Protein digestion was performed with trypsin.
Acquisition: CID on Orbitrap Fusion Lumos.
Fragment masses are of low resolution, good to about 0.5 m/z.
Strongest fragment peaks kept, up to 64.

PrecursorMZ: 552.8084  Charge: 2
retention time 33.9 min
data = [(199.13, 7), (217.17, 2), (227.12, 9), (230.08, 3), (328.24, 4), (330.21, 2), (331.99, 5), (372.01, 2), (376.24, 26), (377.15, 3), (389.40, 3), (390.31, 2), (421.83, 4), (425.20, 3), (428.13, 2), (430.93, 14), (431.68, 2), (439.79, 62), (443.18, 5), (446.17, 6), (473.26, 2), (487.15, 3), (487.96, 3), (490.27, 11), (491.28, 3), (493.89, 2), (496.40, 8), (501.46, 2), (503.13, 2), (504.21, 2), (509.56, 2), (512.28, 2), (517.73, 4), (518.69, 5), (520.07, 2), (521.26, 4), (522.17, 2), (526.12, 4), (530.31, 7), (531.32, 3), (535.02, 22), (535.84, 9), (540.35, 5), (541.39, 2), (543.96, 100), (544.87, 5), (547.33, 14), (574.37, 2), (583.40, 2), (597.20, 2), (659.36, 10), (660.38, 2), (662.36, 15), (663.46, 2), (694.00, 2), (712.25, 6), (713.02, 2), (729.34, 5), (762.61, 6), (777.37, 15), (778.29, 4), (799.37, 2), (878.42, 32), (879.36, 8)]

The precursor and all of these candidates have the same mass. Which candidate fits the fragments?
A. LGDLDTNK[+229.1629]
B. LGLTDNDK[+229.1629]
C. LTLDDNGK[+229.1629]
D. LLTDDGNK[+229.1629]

Best fit: D

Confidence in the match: 0.99
Ions assigned: y1+ = 376.24 | y2+ = 490.27 | y3+ = 547.33 | y4+ = 662.36 | y5+ = 777.37 | y6+ = 878.42 | y6++ = 439.79 | y7++ = 496.40 | b2+ = 227.12 | b3+ = 328.24 | b4+ = 443.18 | b7+ = 729.34 | y2-NH3+ = 473.26 | y6-H2O++ = 430.93 | b4-H2O+ = 425.20 | b6-H2O+ = 597.20 | b7-NH3+ = 712.25 | a2+ = 199.13 | parent-H2O++ = 543.96 | y1+ 13C = 377.15 | y2+ 13C = 491.28 | y4+ 13C = 663.46 | y5+ 13C = 778.29 | y6+ 13C = 879.36